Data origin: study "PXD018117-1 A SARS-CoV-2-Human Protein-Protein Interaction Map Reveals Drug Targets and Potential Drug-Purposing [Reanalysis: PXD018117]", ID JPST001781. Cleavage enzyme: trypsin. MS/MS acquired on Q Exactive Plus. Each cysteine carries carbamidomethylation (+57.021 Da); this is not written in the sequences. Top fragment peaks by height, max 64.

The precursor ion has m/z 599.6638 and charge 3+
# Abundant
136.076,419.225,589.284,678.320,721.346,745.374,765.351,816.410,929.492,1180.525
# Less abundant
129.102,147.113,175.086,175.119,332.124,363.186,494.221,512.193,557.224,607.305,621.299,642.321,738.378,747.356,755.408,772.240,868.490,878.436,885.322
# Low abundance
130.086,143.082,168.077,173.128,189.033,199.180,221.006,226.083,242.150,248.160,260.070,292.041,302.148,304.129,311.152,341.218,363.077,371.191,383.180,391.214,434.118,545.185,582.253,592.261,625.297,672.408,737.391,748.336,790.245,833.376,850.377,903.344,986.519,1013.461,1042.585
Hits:
* ITANQNLIIAGVPESEK | 99%
Mods: none
Chemical formula: C78H133N21O27
Precursor mass error: +0.9 ppm
Explained intensity: 31%
Bonds covered: 8 of 16
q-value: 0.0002
Marked peaks: 129.10 (y1-H2O), 130.09 (y1-NH3), 147.11 (y1), 242.15 (internal-IAG), 341.22 (internal-NLI), 363.19 (y3), 589.28 (y5), 625.30 (b6-NH3), 642.32 (b6), 737.39 (b7-H2O), 738.38 (b7-NH3), 745.37 (y7), 755.41 (b7), 816.41 (y8), 868.49 (b8), 929.49 (y9), 1042.59 (y10)